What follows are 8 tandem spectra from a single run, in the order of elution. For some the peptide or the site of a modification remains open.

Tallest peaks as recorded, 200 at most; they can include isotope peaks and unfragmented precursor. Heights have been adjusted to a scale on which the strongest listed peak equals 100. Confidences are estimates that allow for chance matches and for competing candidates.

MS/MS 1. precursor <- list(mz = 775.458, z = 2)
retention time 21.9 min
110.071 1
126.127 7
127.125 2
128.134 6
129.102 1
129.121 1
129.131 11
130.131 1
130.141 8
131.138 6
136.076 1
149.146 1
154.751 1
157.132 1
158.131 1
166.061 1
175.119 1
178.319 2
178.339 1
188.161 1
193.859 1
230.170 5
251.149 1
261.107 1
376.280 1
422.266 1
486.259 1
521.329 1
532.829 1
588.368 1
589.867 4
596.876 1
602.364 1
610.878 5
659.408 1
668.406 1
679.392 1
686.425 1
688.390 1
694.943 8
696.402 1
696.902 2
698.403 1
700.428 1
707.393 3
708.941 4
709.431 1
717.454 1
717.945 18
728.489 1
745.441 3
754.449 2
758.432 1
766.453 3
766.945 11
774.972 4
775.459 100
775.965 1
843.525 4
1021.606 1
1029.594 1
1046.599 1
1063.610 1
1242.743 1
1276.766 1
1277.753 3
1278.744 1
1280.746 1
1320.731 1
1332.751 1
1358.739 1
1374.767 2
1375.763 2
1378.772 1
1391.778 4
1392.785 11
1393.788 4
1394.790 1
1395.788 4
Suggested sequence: K[TMT6plex]YGEK[TMT6plex]RPVD
Confidence: 0.50
Runners-up: [TMT6plex]-KYGEK[TMT6plex]RPVD (0.10)
Positional isomers that this scan does not fully resolve.
Neutral mass: 1548.901 Da
Fragment assignments, assuming the first: reporter ion (126.127); reporter ion (127.125); reporter ion (128.134); reporter ion (129.131); reporter ion (130.131); reporter ion (130.141); reporter ion (131.138); Y immonium (136.076); tag ion (230.170); y5++ (422.266); b2 (521.329); b5++ (532.829); b6-NH3++ (602.364); b6++ (610.878); b7++ (659.408); b8-NH3++ (700.428); b4 (707.393); b8++ (708.941); p-H2O++ (766.453); p-NH3++ (766.945); p++ (775.459); p++ isotope (775.965); y5 (843.525); y7 (1029.594)

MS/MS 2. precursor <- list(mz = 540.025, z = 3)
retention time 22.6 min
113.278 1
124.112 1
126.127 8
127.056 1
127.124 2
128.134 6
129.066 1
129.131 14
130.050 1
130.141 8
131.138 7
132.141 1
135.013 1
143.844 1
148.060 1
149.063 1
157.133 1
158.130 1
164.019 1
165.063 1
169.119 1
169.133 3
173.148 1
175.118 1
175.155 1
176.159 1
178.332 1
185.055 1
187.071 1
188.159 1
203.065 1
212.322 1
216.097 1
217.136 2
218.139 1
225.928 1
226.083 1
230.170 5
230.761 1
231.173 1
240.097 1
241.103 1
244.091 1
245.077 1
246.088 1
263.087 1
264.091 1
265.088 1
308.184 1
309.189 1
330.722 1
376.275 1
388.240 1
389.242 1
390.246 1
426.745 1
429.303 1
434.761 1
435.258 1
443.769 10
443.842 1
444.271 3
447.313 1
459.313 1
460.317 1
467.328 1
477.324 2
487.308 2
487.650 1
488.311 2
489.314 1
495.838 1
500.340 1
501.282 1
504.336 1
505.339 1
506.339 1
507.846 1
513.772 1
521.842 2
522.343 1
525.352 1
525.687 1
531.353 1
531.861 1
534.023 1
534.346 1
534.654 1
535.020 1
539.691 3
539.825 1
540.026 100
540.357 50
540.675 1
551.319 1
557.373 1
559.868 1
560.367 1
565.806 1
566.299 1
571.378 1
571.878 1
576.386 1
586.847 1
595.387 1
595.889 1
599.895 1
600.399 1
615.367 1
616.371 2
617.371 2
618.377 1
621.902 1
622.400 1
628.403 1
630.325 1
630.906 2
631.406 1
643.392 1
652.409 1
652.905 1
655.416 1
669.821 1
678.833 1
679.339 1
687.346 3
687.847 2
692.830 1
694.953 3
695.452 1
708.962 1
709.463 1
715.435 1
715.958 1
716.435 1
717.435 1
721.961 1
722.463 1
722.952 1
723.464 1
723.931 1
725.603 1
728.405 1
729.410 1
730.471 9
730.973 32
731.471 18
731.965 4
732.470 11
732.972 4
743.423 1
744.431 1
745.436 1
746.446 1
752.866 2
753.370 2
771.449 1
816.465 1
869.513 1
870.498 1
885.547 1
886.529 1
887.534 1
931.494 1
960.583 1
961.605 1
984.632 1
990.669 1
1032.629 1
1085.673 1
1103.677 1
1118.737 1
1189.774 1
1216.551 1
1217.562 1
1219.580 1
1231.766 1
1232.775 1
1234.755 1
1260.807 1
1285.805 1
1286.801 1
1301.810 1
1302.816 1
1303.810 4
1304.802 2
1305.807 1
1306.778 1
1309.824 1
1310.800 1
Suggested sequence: K[TMT6plex]AAGAGK[TMT6plex]VTK[TMT6plex]
Confidence: 0.80
Runners-up: [TMT6plex]-KAAGAGK[TMT6plex]VTK[TMT6plex] (0.10)
Positional isomers that this scan does not fully resolve.
Neutral mass: 1617.053 Da
Fragment assignments, assuming the first: reporter ion (126.127); reporter ion (127.124); reporter ion (128.134); reporter ion (129.131); reporter ion (130.141); reporter ion (131.138); reporter ion isotope (132.141); tag ion (230.170); tag ion isotope (231.173); y1 (376.275); b2 (429.303); y2-H2O (459.313); y4++ (467.328); y2 (477.324); y5++ (495.838); b3 (500.340); b7++ (521.842); b7++ isotope (522.343); y6++ (531.353); p-H2O+++ (534.023); p-NH3+++ (534.346); p+++ (540.026); p+++ isotope (540.357); y7++ (559.868); y7++ isotope (560.367); b8++ (571.378); b8++ isotope (571.878); y8++ (595.387); y8++ isotope (595.889); a5 (600.399); b9++ (621.902); b9++ isotope (622.400); b5 (628.403); y9++ (630.906); y9++ isotope (631.406); y5 (990.669); y7 (1118.737); y8 (1189.774); y9 (1260.807)

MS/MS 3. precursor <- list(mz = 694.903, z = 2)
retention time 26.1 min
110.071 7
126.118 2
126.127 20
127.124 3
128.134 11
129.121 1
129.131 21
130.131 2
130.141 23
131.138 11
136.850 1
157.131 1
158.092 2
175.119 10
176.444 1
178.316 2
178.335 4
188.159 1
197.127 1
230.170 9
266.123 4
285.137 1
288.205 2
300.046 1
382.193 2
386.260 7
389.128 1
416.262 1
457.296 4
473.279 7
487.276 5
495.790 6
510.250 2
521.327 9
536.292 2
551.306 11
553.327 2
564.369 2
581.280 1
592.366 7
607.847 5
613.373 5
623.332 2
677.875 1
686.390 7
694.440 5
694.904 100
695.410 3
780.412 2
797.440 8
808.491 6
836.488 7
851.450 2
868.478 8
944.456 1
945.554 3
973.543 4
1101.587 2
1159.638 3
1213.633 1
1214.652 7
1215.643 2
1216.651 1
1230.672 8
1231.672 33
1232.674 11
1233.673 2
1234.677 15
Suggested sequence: YK[TMT6plex]APFHQLR
Confidence: 0.99
Modifications: a TMT 6/10/11-plex tag on K2
Neutral mass: 1387.791 Da
Fragment assignments: H immonium (110.071); reporter ion (126.118); reporter ion (126.127); reporter ion (127.124); reporter ion (128.134); reporter ion (129.131); reporter ion (130.131); reporter ion (130.141); reporter ion (131.138); y1-NH3 (158.092); y1 (175.119); tag ion (230.170); internal HQ (266.123); y2 (288.205); y3 (416.262); b6++ (487.276); b2 (521.327); y4-NH3 (536.292); b7++ (551.306); y4 (553.327); a3 (564.369); b3 (592.366); b8++ (607.847); y8++ (613.373); internal PFHQL (623.332); p-NH3++ (686.390); p++ (694.904); p++ isotope (695.410); y6-NH3 (780.412); y6 (797.440); a5 (808.491); b5 (836.488); y7-NH3 (851.450); y7 (868.478); a6 (945.554); b6 (973.543)

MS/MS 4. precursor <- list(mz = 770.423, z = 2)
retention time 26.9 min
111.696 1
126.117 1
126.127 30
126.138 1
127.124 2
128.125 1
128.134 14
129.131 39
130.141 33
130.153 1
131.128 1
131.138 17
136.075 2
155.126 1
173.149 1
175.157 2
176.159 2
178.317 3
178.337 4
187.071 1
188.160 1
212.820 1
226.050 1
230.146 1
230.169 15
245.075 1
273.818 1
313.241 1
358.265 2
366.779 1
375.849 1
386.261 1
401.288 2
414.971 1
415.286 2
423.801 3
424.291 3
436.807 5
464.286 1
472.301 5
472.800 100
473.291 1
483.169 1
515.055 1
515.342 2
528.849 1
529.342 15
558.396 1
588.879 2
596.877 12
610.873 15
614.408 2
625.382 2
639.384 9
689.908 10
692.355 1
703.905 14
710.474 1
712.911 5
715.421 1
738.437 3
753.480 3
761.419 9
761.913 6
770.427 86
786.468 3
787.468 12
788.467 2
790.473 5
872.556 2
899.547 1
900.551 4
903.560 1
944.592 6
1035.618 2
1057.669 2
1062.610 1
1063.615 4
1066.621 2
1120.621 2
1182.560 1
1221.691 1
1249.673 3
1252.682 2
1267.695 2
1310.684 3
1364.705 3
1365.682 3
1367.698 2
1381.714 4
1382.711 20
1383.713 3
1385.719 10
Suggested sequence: [TMT6plex]-KK[TMT6plex]NDIYGED
Confidence: 0.75
Runners-up: K[TMT6plex]K[TMT6plex]NDIYGED (0.05)
Positional isomers that this scan does not fully resolve.
Neutral mass: 1538.831 Da
Fragment assignments, assuming the first: reporter ion (126.117); reporter ion (126.127); reporter ion (127.124); reporter ion (128.125); reporter ion (128.134); reporter ion (129.131); reporter ion (130.141); reporter ion (131.138); Y immonium (136.075); internal GE (187.071); tag ion (230.169); y2-H2O (245.075); b1 (358.265); b4-NH3++ (464.286); b4++ (472.800); y4 (483.169); b5++ (529.342); b6++ (610.873); b7++ (639.384); b8++ (703.905); p-H2O++ (761.419); p++ (770.427); b4 (944.592); b5 (1057.669)

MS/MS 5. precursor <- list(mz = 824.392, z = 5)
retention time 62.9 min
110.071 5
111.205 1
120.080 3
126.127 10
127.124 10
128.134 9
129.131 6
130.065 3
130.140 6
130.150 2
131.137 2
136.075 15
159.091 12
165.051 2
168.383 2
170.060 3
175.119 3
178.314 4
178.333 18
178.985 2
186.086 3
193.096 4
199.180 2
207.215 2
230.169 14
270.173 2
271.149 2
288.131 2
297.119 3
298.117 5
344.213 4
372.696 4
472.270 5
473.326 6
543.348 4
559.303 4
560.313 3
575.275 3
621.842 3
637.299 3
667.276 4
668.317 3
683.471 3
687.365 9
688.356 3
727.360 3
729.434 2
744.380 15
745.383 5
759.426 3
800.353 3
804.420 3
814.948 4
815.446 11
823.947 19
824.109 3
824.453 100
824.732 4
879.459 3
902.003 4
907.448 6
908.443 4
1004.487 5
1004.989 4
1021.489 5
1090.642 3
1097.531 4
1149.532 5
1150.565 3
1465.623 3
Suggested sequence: [TMT6plex]-NQSQGYNQWQQGQFWGQK[TMT6plex]PWSQHYHQGYY picked at isotope +1
Confidence: 0.90
Modifications: a TMT 6/10/11-plex tag on the N-terminus and a TMT 6/10/11-plex tag on K18
Neutral mass: 4116.924 Da (M+1 peak)
Fragment assignments: H immonium (110.071); F immonium (120.080); reporter ion (126.127); reporter ion (127.124); reporter ion (128.134); reporter ion (129.131); reporter ion (130.140); reporter ion (131.137); Y immonium (136.075); W immonium (159.091); internal QG (186.086); tag ion (230.169); b1 (344.213); b2 (472.270); internal GQK[TMT6plex] (543.348); b3 (559.303); y5 (667.276); b4 (687.365); b5-NH3 (727.360); b5 (744.380); b5 isotope (745.383); b6 (907.448); b6 isotope (908.443); y14++ (1004.487); y14++ isotope (1004.989); b7 (1021.489); y15++ (1097.531); b8 (1149.532); y11 (1465.623)

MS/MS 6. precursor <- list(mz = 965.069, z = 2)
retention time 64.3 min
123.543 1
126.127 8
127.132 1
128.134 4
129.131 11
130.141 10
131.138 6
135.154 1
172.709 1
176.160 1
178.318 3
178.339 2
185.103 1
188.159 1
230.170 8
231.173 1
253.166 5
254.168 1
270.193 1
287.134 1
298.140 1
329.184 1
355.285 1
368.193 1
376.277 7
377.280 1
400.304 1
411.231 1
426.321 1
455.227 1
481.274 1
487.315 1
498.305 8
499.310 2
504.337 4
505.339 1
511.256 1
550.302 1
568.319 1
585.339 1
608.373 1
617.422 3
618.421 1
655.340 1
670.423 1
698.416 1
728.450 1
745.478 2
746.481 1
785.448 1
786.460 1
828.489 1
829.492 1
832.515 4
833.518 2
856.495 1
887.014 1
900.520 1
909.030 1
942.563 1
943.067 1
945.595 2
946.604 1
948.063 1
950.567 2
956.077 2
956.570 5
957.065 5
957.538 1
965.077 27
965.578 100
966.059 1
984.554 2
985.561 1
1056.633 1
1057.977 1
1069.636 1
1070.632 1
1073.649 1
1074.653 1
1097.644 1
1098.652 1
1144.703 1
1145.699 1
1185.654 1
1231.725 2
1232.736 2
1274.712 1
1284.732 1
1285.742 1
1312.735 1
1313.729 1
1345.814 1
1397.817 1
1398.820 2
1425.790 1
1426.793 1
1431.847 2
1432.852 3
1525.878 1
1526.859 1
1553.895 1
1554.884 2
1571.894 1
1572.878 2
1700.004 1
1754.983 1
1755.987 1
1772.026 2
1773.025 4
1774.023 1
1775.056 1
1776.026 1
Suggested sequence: IRIDSLSAQLSQLQK[TMT6plex]
Confidence: 0.99
Modifications: a TMT 6/10/11-plex tag on K15
Neutral mass: 1928.123 Da
Fragment assignments: reporter ion (126.127); reporter ion (127.132); reporter ion (128.134); reporter ion (129.131); reporter ion (130.141); reporter ion (131.138); tag ion (230.170); tag ion isotope (231.173); b2-NH3 (253.166); b2-NH3 isotope (254.168); b2 (270.193); internal QLS (329.184); a3 (355.285); y1 (376.277); y1 isotope (377.280); b4-NH3 (481.274); y2-NH3 (487.315); b4 (498.305); b4 isotope (499.310); y2 (504.337); y2 isotope (505.339); b5-NH3 (568.319); b5 (585.339); y3 (617.422); y3 isotope (618.421); b6 (698.416); y4-NH3 (728.450); y4 (745.478); y4 isotope (746.481); b7 (785.448); y5 (832.515); y5 isotope (833.518); b8 (856.495); y6 (945.595); y6 isotope (946.604); p-H2O++ (956.077); p-NH3++ (956.570); p-NH3++ isotope (957.065); p++ (965.077); b9 (984.554); b9 isotope (985.561); y7-NH3 (1056.633); a10 (1069.636); a10 isotope (1070.632); y7 (1073.649); y7 isotope (1074.653); b10 (1097.644); b10 isotope (1098.652); y8 (1144.703); y8 isotope (1145.699); y9 (1231.725); y9 isotope (1232.736); a12 (1284.732); a12 isotope (1285.742); b12 (1312.735); y11 (1431.847); y11 isotope (1432.852); a14 (1525.878); b14 (1553.895)

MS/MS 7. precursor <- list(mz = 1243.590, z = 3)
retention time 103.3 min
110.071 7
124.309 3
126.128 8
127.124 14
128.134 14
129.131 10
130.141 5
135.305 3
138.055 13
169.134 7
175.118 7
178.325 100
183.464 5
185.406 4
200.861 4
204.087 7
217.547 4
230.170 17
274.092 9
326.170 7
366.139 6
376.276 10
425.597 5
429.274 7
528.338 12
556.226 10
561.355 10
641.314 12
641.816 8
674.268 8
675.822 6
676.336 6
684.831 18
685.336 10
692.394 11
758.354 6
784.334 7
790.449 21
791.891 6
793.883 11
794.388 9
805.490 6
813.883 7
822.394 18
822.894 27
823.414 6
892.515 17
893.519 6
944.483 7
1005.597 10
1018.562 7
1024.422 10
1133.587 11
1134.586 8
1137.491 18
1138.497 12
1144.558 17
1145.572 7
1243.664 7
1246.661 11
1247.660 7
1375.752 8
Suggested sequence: [TMT6plex]-AQVC[Carbamidomethyl]QQAEHSFAGMPC[Carbamidomethyl]GIMDQ[Deamidated]FISLMGQK[TMT6plex]
Confidence: 0.55
Runners-up: [TMT6plex]-AQVC[Carbamidomethyl]QQAEHSFAGMPC[Carbamidomethyl]GIMDQFISLMGQK[TMT6plex] picked at isotope +1 (0.35)
Deamidation and a 13C precursor both add about 1 Da.
Neutral mass: 3727.748 Da
Fragment assignments, assuming the first: H immonium (110.071); reporter ion (126.128); reporter ion (127.124); reporter ion (128.134); reporter ion (129.131); reporter ion (130.141); tag ion (230.170); y1 (376.276); b3 (528.338); y3 (561.355); b9++ (641.314); b9++ isotope (641.816); internal PC[Carbamidomethyl]GIMD (674.268); b10-H2O++ (675.822); b10++ (684.831); b10++ isotope (685.336); y4 (692.394); b11++ (758.354); b12++ (793.883); b12++ isotope (794.388); y5 (805.490); b13-NH3++ (813.883); b13++ (822.394); b13++ isotope (822.894); y6 (892.515); y6 isotope (893.519); b6 (944.483); y7 (1005.597); b8 (1144.558)

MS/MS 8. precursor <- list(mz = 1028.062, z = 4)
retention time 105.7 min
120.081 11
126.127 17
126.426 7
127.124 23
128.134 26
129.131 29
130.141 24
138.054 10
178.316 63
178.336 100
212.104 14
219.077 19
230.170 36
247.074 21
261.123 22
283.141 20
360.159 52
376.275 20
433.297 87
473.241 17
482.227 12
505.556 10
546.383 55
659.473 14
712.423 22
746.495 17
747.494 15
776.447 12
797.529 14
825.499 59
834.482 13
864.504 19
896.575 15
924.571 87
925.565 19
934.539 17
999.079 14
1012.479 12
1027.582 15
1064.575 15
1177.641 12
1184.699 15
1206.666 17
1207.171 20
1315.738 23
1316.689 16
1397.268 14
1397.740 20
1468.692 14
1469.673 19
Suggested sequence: [TMT6plex]-LPQGSLVPYMPNAVEQASEAVYK[TMT6plex]LAESGSSLGK[TMT6plex] picked at isotope +1
Confidence: 0.90
Modifications: a TMT 6/10/11-plex tag on the N-terminus, a TMT 6/10/11-plex tag on K23 and a TMT 6/10/11-plex tag on K33
Neutral mass: 4108.219 Da (M+1 peak)
Fragment assignments: reporter ion (126.127); reporter ion (127.124); reporter ion (128.134); reporter ion (129.131); reporter ion (130.141); internal PN (212.104); tag ion (230.170); internal PY (261.123); internal PQG (283.141); y1 (376.275); y2 (433.297); y3 (546.383); b5 (712.423); b6 (825.499); y7 (864.504); a7 (896.575); b7 (924.571); y14++ (934.539); y15++ (999.079); y9 (1064.575); y10 (1177.641); b9 (1184.699); y19++ (1206.666); y19++ isotope (1207.171); b10 (1315.738); y23++ (1397.268)

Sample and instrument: Sample: Homo sapiens. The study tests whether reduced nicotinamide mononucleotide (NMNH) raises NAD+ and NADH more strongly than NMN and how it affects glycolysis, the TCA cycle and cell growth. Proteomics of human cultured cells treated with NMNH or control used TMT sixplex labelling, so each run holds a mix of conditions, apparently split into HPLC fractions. Sample details: material: cultured cells. enzyme=trypsin. The peptide ions were fragmented by HCD; the mass spectrometer was Orbitrap Fusion Lumos.